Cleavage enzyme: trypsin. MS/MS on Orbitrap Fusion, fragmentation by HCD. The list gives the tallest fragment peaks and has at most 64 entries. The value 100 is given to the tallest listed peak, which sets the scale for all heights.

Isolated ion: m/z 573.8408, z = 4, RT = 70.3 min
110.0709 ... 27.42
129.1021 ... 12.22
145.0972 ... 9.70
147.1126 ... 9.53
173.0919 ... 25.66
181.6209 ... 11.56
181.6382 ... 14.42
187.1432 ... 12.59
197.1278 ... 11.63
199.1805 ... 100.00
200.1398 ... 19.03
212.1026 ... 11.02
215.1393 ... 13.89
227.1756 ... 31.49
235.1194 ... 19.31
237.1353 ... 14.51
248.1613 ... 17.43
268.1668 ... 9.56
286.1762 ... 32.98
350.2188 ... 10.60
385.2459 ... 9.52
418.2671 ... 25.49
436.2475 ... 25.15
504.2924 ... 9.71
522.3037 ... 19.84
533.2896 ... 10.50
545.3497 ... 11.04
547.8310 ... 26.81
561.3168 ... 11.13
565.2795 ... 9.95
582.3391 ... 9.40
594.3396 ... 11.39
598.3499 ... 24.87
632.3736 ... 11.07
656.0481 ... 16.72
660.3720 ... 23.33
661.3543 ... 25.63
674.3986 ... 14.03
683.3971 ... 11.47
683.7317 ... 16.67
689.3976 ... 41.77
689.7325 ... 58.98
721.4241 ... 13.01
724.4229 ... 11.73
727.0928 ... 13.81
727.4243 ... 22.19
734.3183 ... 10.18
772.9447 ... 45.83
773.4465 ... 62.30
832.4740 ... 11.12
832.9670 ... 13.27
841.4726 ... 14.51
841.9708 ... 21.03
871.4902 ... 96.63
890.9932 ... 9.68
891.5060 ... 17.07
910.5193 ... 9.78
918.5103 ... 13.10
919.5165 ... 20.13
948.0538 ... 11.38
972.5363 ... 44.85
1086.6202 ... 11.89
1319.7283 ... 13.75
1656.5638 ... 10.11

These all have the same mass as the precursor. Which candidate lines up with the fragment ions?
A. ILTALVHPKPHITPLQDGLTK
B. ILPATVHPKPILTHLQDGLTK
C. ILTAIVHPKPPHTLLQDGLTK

ILTALVHPKPHITPLQDGLTK, labeled A.

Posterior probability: 0.99
What each peak is: 110.0709 is Imm-H, 129.1021 is y1-H2O, 145.0972 is internal TA-CO, 147.1126 is y1, 173.0919 is internal TA, 187.1432 is internal LT-CO, 197.1278 is internal LT-H2O, 199.1805 is a2, 215.1393 is internal LT, 227.1756 is b2, 235.1194 is internal HP, 237.1353 is internal VH, 248.1613 is y2, 268.1668 is internal LTA-H2O, 286.1762 is internal LTA, 350.2188 is internal LVH, 385.2459 is internal TALV, 418.2671 is y4, 436.2475 is y8(2+), 533.2896 is y5, 561.3168 is y15(3+), 594.3396 is y16(3+), 660.3720 is y12(2+), 661.3543 is y6, 674.3986 is internal PKPHIT, 689.3976 is y19(3+), 689.7325 is y19(3+) 13C, 724.4229 is y13(2+), 727.0928 is y20(3+), 727.4243 is y20(3+) 13C, 772.9447 is y14(2+), 773.4465 is y14(2+) 13C, 832.4740 is y15-H2O(2+), 832.9670 is y15-NH3(2+), 841.4726 is y15(2+), 841.9708 is y15(2+) 13C, 871.4902 is y8, 972.5363 is y9, 1319.7283 is y12